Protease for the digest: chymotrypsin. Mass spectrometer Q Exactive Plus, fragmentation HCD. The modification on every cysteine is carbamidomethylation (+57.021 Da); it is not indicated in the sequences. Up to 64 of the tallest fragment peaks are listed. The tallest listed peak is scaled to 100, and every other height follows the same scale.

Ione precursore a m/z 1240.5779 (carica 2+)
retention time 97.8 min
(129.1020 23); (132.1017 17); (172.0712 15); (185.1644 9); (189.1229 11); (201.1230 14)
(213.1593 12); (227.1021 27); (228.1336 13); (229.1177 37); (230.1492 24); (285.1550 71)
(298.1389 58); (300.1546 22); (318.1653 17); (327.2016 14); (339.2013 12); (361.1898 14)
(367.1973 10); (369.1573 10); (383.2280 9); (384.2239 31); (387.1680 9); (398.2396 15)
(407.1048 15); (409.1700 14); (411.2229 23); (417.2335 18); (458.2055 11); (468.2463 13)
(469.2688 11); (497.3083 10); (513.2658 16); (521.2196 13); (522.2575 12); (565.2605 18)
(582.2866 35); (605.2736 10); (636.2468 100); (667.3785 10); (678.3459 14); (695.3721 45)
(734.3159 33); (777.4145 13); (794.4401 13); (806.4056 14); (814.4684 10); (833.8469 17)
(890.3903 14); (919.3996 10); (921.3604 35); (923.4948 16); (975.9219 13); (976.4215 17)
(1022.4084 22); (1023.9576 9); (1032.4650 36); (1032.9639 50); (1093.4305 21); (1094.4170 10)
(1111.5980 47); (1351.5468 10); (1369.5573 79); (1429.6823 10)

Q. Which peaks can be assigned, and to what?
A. 132.1017 is y(1), 189.1229 is y(2), 230.1492 is b(2), 285.1550 is internal-LGN, 298.1389 is internal-PEA, 300.1546 is y(3)-H2O, 318.1653 is y(3), 327.2016 is internal-NLV, 361.1898 is b(3), 384.2239 is internal-GNLV, 387.1680 is internal-PGMT, 398.2396 is internal-LGNL, 407.1048 is internal-MCD, 411.2229 is internal-PEAL, 417.2335 is y(4), 458.2055 is internal-PGMTA, 468.2463 is internal-PEALG, 521.2196 is b(4), 582.2866 is internal-PEALGN, 605.2736 is internal-PGMTAF, 636.2468 is b(5), 814.4684 is y(8), 833.8469 is b(15)(2+), 890.3903 is b(16)(2+), 921.3604 is b(8), 975.9219 is b(18)(2+), 976.4215 is b(18)(2+)+i, 1022.4084 is b(9), 1023.9576 is b(19)-NH3(2+), 1032.4650 is b(19)(2+), 1032.9639 is b(19)(2+)+i, 1111.5980 is y(11), 1351.5468 is b(12)-H2O, 1369.5573 is b(12)

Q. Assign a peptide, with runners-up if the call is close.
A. TKMCDPGMTAFEPEALGNLVEGL - high

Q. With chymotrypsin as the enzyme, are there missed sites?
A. Yes, 3: after F11, L16 and L19.

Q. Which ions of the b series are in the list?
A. b2, b3, b4, b5, b8, b9, b12, b15, b16, b18 and b19.

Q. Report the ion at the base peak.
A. Identity of m/z 636.2468: b(5) - the first 5 residues (TKMCD), charge 1+.

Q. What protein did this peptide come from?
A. Calcium/calmodulin-dependent protein kinase type II subunit alpha (CAMK2A, Q9UQM7), residues 370 to 392.